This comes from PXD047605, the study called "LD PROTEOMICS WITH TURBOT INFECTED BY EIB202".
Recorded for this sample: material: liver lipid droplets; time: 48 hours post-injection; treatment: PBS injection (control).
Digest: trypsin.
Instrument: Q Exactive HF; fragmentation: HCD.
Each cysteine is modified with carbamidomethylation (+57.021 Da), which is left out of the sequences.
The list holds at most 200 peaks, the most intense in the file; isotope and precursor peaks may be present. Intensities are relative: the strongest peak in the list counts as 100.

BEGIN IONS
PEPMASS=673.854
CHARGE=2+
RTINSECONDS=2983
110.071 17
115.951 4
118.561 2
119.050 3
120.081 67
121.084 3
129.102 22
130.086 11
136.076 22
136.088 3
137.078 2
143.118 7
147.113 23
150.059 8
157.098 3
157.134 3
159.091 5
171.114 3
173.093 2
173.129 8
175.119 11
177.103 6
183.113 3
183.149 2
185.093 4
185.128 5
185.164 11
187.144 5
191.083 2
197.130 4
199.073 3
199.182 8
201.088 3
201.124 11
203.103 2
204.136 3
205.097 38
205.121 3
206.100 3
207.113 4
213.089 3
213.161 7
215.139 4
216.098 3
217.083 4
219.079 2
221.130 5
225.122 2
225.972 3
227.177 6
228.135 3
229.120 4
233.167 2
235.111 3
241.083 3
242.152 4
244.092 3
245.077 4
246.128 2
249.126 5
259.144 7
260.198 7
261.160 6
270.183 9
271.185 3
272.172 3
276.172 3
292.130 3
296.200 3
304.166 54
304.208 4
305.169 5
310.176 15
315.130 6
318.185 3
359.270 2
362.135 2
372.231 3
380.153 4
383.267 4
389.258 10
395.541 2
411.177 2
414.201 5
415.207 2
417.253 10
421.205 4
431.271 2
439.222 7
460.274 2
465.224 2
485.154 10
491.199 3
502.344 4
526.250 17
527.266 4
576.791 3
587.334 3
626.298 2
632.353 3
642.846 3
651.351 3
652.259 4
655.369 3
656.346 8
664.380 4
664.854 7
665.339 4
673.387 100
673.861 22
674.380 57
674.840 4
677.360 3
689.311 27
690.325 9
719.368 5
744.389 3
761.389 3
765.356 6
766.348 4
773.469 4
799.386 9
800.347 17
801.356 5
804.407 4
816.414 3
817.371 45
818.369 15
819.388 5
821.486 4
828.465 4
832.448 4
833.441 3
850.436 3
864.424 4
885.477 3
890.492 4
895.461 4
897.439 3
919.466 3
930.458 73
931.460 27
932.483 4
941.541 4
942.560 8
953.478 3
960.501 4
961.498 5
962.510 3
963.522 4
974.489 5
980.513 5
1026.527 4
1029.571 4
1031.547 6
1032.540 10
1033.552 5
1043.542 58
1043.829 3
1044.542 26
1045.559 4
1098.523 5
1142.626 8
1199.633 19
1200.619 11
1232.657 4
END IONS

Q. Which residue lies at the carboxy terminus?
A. Lysine, written K.

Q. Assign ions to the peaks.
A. 120.081 (immonium F) | 121.084 (immonium F M+1) | 129.102 (y1-H2O+) | 130.086 (y1-NH3+) | 136.076 (immonium Y) | 137.078 (immonium Y M+1) | 147.113 (y1+) | 157.098 (int(GV)) | 177.103 (a2+) | 185.164 (int(VL-CO)) | 199.073 (int(SE-H2O)) | 199.182 (int(LL-CO)) | 205.097 (b2+) | 206.100 (b2+ M+1) | 213.161 (int(VL)) | 217.083 (int(SE)) | 227.177 (int(LL)) | 242.152 (int(LQ)) | 270.183 (int(GVL)) | 271.185 (int(GVL) M+1) | 276.172 (a3+) | 292.130 (int(QY)) | 304.166 (b3+) | 305.169 (b3+ M+1) | 310.176 (y2+) | 383.267 (int(GVLL)) | 417.253 (b4+) | 421.205 (y3-H2O+) | 439.222 (y3+) | 526.250 (y4+) | 664.854 (p-H2O++) | 665.339 (p-NH3++) | 689.311 (y5+) | 800.347 (y6-NH3+) | 801.356 (y6-NH3+ M+1) | 817.371 (y6+) | 818.369 (y6+ M+1) | 930.458 (y7+) | 931.460 (y7+ M+1) | 1043.542 (y8+) | 1044.542 (y8+ M+1) | 1199.633 (y10+)

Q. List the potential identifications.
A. FGVLLQYSEYK (0.99)

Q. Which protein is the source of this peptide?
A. Uncharacterized protein (F2P81_024459, A0A6A4RU26), residues 937 to 947 (other genes whose proteins hold it: 2).

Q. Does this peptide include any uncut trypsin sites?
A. Missed sites: 0.